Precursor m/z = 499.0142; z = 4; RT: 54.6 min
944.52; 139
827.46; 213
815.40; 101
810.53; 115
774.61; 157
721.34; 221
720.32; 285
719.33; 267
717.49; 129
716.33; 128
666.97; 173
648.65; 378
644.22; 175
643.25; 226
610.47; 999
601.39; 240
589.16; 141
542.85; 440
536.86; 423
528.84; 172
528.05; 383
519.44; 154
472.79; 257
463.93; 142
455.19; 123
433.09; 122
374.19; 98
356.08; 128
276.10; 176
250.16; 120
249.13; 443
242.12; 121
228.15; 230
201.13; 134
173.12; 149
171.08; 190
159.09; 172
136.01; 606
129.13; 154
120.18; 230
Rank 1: ASNTADTLFQEVLGRKDK
Chance of being right: 99%
Close rivals: none
Molecular formula: C85H141N25O30
Precursor mass error: +0.0 ppm
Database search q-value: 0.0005
From protein: Exocyst complex component 2 (Exoc2, Q9D4H1)
Residues whose order the peaks leave open: A1-S2, N3-T4, A5-D6, L13-K18
Ion assignments:
944.52; 139 <y8>
827.46; 213 <none>
815.40; 101 <y7>
810.53; 115 <y14++>
774.61; 157 <none>
721.34; 221 <none>
720.32; 285 <none>
719.33; 267 <none>
717.49; 129 <y12++>
716.33; 128 <y6>
666.97; 173 <y11++>
648.65; 378 <none>
644.22; 175 <none>
643.25; 226 <b7-H2O>
610.47; 999 <y10++>
601.39; 240 <none>
589.16; 141 <none>
542.85; 440 <none>
536.86; 423 <y9++>
528.84; 172 <none>
528.05; 383 <y9-H2O++>
519.44; 154 <none>
472.79; 257 <y8++ or y12-H2O+++>
463.93; 142 <none>
455.19; 123 <none>
433.09; 122 <none>
374.19; 98 <b4>
356.08; 128 <b4-H2O>
276.10; 176 <none>
250.16; 120 <none>
249.13; 443 <none>
242.12; 121 <none>
228.15; 230 <none>
201.13; 134 <none>
173.12; 149 <none>
171.08; 190 <none>
159.09; 172 <b2>
136.01; 606 <none>
129.13; 154 <y1-H2O>
120.18; 230 <immonium F>

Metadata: Taxon: Mus musculus. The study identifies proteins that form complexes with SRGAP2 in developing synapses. Sample conditions: strain: Swiss; material: brain synaptic membrane fraction; time: postnatal day 15; extract: co-immunoprecipitation, on-bead tryptic digest. Digestion enzyme: trypsin. MS/MS on Orbitrap Fusion, fragmentation by HCD. MS2 resolution: low (0.5 m/z tolerance).